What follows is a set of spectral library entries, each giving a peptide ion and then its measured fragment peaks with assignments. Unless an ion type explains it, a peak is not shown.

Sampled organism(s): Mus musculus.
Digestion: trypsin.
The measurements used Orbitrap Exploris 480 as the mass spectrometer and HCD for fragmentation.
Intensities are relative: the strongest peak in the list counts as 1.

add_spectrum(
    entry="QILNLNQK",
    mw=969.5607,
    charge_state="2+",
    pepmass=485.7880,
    Mz=[129.102,130.086,147.114,258.145,275.170,372.187,389.214,502.300],
    int=[0.25,0.10,0.16,0.15,0.06,0.12,1.00,0.56],
    label=["y1-H2O","y1-NH3","y1","y2-NH3","y2","y3-NH3","y3","y4"]
)
How sure: fairly high, 95%